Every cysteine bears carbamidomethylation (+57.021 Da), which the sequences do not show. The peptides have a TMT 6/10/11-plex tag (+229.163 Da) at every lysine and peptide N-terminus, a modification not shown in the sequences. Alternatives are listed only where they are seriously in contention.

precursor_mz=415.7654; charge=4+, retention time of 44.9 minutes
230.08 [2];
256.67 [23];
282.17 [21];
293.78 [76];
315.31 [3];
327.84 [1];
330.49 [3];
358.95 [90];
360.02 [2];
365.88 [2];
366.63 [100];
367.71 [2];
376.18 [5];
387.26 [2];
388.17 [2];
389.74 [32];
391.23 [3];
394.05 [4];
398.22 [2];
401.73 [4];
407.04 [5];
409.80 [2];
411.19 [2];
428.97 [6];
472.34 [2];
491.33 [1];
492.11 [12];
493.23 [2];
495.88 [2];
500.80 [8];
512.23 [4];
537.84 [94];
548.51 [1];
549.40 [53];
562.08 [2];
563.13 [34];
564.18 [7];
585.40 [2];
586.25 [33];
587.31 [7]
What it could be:
#1 DFAPGKPLK [confident]
Modifications: only the fixed ones
Formula: C70[13C]12H133N14[15N]3O18
Precursor error: -0.2 ppm
Matched intensity: 83%
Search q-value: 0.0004
Residues the ladder does not order: D1-F2, P7-L8
Explained peaks:
* 376.18 = y1
* 586.25 = y3
* 293.78 = y3²⁺
* 500.80 = y5²⁺
* 549.40 = y6²⁺
* 366.63 = y6³⁺
* 492.11 = b2
* 563.13 = b3
* 282.17 = b3²⁺
* 358.95 = b5²⁺
* 537.84 = b6²⁺
* 493.23 = b2 isotope
* 564.18 = b3 isotope
* 587.31 = y3 isotope

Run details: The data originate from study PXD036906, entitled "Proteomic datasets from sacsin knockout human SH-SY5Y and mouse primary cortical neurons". Derived from Mus musculus. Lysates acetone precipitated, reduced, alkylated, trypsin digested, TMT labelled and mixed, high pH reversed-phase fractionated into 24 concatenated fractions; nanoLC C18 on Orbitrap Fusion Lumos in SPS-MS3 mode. Protein cleavage by trypsin. Tandem mass spectra were obtained by CID. Fragment tolerance: 0.5 m/z.